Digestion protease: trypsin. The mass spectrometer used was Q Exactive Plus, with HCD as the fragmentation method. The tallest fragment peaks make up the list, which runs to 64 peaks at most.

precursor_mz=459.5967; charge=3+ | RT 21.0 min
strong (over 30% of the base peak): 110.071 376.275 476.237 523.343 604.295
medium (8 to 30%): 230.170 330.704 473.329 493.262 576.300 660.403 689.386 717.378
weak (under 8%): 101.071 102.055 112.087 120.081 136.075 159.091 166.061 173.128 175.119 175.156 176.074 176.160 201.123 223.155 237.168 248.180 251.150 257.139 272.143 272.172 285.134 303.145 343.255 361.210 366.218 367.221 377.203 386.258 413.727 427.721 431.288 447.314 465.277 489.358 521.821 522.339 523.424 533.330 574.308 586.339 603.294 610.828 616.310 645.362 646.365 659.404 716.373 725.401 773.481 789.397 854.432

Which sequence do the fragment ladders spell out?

The precursor at m/z 459.5967 with charge 3+ has a neutral mass of 1375.768 Da.

The y ladder begins at 19.018 (water plus a proton) and is read from the C-terminus:
y1 376.275: +357.257 = K(+229.16)
y2 523.343: +147.068 = F
y3 660.403: +137.060 = H
y4 773.481: +113.078 = L/I
Remainder from the last y ion to MH+: 603.29 = a gap (residues unknown)

b ladder, read from the N-terminal end, beginning with a proton (1.007):
b1 361.210: +360.203 = M with the terminal +229.16
b2 476.237: +115.027 = D
b3 604.295: +128.058 = Q
b4 717.378: +113.083 = L/I
b5 854.432: +137.054 = H
MH+ less water exceeds the last b ion by 504.33, corresponding to a gap that may be F + K(+229.16) (this step gives no order)

The peptide that matches is (+229.16)-MDQLHFK(+229.16), with a calculated mass of 1375.769 Da. Note that the steps do not separate L from I.

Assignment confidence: almost certain, 99%
Fragment matches: immonium Q at 101.07, immonium H at 110.07, immonium F at 120.08, int LH-CO at 223.16, tag ion at 230.17, int LH at 251.15, int HF-CO at 257.14, int HF at 285.13, y3++ at 330.70, b1+ at 361.21, y1+ at 376.28, b5++ at 427.72, b2+ at 476.24, y2+ at 523.34, a3+ at 576.30, b3+ at 604.30, y3+ at 660.40, a4+ at 689.39, b4+ at 717.38, y4+ at 773.48, b5+ at 854.43